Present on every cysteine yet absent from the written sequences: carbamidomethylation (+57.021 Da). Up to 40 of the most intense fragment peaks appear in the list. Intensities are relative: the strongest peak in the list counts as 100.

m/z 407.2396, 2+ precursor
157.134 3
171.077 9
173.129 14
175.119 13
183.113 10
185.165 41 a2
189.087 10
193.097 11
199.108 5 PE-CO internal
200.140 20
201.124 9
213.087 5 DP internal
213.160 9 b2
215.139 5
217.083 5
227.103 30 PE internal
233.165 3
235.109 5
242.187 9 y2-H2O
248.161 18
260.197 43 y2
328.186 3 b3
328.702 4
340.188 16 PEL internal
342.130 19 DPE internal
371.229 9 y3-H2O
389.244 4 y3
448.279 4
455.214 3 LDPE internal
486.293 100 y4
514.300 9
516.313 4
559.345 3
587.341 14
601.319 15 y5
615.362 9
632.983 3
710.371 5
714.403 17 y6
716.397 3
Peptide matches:
1. VLDPELK | 0.99
Precursor error: +0.3 ppm
Intensity explained: 63%
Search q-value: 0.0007
Observed mass: 812.465 Da
Residues the ladder does not order: L6-K7

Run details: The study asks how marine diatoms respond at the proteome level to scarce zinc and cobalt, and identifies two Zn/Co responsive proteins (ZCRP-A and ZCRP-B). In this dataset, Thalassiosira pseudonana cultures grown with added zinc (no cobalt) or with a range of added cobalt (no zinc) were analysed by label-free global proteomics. Sample details: organism: Thalassiosira pseudonana; strain: CCMP1335; material: whole cells; treatment: cobalt added (no zinc); time: log phase; medium: EDTA-buffered trace metal seawater medium. The protease here was trypsin. Acquired on Q Exactive.